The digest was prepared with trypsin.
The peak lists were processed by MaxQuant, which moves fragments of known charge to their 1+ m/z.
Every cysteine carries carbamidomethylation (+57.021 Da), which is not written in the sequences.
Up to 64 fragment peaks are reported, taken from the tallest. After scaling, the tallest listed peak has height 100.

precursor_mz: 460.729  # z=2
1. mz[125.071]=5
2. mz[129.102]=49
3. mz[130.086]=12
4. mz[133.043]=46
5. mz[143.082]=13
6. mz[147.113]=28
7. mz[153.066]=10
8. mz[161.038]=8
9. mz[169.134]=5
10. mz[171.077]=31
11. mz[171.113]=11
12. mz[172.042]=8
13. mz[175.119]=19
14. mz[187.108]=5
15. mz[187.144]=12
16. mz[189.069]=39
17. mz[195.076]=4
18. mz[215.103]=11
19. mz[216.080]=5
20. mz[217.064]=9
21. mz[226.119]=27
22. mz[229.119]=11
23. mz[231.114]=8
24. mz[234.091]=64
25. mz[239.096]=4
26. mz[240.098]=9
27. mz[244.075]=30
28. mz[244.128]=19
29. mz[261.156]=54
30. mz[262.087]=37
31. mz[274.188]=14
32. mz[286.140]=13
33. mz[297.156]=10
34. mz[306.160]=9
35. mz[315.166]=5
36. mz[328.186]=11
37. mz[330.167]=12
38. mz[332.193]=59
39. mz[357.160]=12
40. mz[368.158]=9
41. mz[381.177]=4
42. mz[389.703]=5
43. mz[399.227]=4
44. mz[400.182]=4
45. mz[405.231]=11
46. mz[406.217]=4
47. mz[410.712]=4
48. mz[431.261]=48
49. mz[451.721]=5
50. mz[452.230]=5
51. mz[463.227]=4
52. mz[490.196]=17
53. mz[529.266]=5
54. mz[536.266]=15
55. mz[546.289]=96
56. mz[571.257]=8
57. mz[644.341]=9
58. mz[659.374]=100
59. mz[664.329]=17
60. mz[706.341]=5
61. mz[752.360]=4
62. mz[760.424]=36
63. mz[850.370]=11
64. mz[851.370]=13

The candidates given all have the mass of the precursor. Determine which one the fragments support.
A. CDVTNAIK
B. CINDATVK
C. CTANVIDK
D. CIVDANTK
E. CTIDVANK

Final answer: E, CTIDVANK. Matched b and y ions per candidate: 2 for A, 2 for B, 4 for C, 2 for D and 9 for E.

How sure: confident, 99%
Ion assignments: 129.102 is y1-H2O | 130.086 is y1-NH3 | 133.043 is a1 | 147.113 is y1 | 171.113 is internal-VA | 187.108 is internal-DV-CO | 215.103 is internal-DV | 229.119 is internal-ID | 234.091 is a2 | 244.075 is b2-H2O | 244.128 is y2-NH3 | 261.156 is y2 | 262.087 is b2 | 286.140 is internal-DVA | 315.166 is y3-NH3 | 328.186 is internal-IDV | 330.167 is internal-TID | 332.193 is y3 | 357.160 is b3-H2O | 399.227 is internal-IDVA | 400.182 is internal-DVAN | 431.261 is y4 | 451.721 is prec-H2O++ | 490.196 is b4 | 529.266 is y5-NH3 | 546.289 is y5 | 571.257 is b5-H2O | 659.374 is y6 | 760.424 is y7